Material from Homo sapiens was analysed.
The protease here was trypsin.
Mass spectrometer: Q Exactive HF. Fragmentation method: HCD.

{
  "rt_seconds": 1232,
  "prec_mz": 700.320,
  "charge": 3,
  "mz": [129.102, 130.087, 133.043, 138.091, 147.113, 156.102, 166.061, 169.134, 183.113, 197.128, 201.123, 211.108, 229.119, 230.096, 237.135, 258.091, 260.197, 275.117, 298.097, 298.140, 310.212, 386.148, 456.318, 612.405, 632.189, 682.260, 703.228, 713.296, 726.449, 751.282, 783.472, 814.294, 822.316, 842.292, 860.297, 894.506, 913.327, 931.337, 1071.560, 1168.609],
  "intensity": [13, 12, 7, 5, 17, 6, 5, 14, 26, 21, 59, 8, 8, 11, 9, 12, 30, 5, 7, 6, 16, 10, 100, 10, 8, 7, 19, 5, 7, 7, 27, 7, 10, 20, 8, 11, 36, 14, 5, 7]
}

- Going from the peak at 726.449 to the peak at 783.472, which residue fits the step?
  Delta = 57.023; match: glycine (G) (residue mass 57.021).

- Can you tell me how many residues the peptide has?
  19 residues in total.

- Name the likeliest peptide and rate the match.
  EVSSC[Carbamidomethyl]HC[Carbamidomethyl]APC[Carbamidomethyl]QGNGVPVLK
Certainty: firm, 99%

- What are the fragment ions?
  {"456.318": "y4", "201.123": "a2", "913.327": "b8-H2O", "260.197": "y2", "783.472": "y8", "197.128": "int VP", "842.292": "b7-H2O", "147.113": "y1", "310.212": "int PVL", "931.337": "b8", "169.134": "int VP-CO", "129.102": "y1-H2O", "130.087": "y1-NH3", "258.091": "int PC[Carbamidomethyl]", "894.506": "y9-NH3", "230.096": "int PC[Carbamidomethyl]-CO", "612.405": "y6", "822.316": "b15 2+", "386.148": "int PC[Carbamidomethyl]Q", "211.108": "b2-H2O", "229.119": "b2", "860.297": "b7", "1168.609": "y11", "298.097": "int C[Carbamidomethyl]H", "726.449": "y7", "133.043": "imm(C(cam))", "682.260": "b6-H2O", "298.140": "b3-H2O", "1071.560": "y10"}

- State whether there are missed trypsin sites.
  The peptide contains none.

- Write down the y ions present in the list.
  y1, y2, y4, y6, y7, y8, y10 and y11.

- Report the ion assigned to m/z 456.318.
  m/z 456.318 is y4: the last 4 residues (PVLK), charge 1+.